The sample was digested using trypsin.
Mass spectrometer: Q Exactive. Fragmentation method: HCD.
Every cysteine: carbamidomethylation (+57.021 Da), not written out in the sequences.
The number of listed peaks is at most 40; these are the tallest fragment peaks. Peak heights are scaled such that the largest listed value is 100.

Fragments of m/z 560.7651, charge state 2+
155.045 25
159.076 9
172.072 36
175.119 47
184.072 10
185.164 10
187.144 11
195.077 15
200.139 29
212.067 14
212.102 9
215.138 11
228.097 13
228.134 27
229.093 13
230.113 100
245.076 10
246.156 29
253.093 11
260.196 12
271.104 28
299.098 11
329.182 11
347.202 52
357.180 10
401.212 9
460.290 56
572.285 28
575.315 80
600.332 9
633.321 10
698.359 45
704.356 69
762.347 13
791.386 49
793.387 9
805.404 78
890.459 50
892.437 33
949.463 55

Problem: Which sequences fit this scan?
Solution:
- GNGSTEDITAR (99%)

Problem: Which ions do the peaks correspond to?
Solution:
175.119: y1
246.156: y2
347.202: y3
460.290: y4
575.315: y5
704.356: y6
805.404: y7
892.437: y8
949.463: y9
172.072: b2
229.093: b3
155.045: b2-NH3
212.067: b3-NH3
299.098: b4-NH3
187.144: int IT-CO
215.138: int IT
245.076: int ED

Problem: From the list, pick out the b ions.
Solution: b2 and b3.

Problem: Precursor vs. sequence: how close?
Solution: We calculate m/z 560.7651, so the error is 0.0 ppm.